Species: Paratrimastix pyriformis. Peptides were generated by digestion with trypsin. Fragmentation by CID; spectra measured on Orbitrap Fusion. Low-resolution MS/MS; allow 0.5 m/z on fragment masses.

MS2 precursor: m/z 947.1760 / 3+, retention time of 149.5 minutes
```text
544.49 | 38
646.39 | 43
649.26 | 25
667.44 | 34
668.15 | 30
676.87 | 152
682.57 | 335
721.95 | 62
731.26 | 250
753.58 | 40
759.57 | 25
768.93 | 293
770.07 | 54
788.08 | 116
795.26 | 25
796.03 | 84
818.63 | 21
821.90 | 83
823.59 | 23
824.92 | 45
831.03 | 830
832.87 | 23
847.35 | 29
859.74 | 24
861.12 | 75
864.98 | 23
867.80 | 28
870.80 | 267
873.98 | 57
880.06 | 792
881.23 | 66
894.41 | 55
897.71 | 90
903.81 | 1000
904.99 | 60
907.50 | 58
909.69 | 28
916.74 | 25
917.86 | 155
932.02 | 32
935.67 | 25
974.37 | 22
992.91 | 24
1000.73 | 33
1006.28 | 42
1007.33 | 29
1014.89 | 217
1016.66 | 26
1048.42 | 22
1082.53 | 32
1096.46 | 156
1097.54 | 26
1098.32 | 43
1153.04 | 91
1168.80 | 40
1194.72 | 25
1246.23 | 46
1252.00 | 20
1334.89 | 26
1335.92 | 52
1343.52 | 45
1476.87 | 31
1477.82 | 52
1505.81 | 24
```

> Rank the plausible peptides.
[TMT6plex]-TFNSVEVK[TMT6plex]PEMIGHYLGEFAI
P(correct): 99%

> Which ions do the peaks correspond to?
649.26 = y6, 1476.87 = y13, 907.50 = b6, 682.57 = b8²⁺, 861.12 = b11²⁺, 1014.89 = b14²⁺, 676.87 = b14³⁺, 1096.46 = b15²⁺, 1153.04 = b16²⁺, 768.93 = b16³⁺, 831.03 = b18³⁺, 880.06 = b19³⁺, 903.81 = b20³⁺, 731.26 = b9²⁺ or b15³⁺, 788.08 = b17³⁺ or y19³⁺, 917.86 = b12²⁺ or y14²⁺

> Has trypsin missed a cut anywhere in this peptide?
Zero.

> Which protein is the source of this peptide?
40S ribosomal protein S15-3 (PAPYR_5395, A0ABQ8UHZ8), residues 119 to 139.

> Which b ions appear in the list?
b6, b8, b11, b14, b15, b16, b18, b19 and b20.

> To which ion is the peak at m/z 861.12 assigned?
mz=861.12; ion=b11²⁺; description=the first 11 residues (TFNSVEVKPEM), charge 2+